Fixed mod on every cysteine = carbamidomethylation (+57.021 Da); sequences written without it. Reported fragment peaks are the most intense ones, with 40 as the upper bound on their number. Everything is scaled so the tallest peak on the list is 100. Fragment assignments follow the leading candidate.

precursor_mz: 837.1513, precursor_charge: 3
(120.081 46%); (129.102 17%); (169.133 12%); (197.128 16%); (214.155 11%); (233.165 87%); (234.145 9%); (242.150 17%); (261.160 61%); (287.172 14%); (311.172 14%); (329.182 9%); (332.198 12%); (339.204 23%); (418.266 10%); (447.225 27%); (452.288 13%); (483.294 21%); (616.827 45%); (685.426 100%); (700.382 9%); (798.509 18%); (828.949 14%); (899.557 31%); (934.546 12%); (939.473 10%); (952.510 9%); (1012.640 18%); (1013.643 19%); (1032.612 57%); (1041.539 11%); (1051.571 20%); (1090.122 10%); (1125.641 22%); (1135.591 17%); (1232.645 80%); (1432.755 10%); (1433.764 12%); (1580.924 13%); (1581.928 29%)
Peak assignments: Imm-F 120.081; y(1)-H2O+ 129.102; internal PV-CO 169.133; internal PV 197.128; a(2)+ 233.165; y(2)+ 234.145; internal GLA 242.150; b(2)+ 261.160; internal TGK 287.172; b(3)+ 332.198; internal PGLA 339.204; y(4)+ 418.266; b(4)+ 447.225; internal PGLAI 452.288; internal PVTGK 483.294; y(7)+ 685.426; y(8)+ 798.509; y(9)+ 899.557; y(10)+ 1012.640; y(10)+ isotope 1013.643; b(11)+ 1125.641; y(16)+ 1580.924
Best candidate: FLADPVTGKPVGSEVLTLPGLAISK (90%)
Modified residues: none
Theoretical neutral mass: 2508.4203 Da
Precursor mass error: +4.7 ppm
Bonds covered: 11 of 24
From protein: GCN1, putative (TGME49_231480, S8GK91)
Protein positions: 2909-2933
Precursor neutral mass: 2508.432 Da
Order not shown by the fragments: F1-L2, P5-K9, P10-V11, G12-V15, P19-L21, A22-I23, S24-K25

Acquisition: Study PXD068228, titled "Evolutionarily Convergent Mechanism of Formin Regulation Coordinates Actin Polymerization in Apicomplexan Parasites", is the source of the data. The sample is from Toxoplasma gondii ME49. Experimental condition: strain: ME49; extract: in-gel tryptic digest. Peptides were generated by digestion with trypsin. Instrument for these spectra: Orbitrap Eclipse.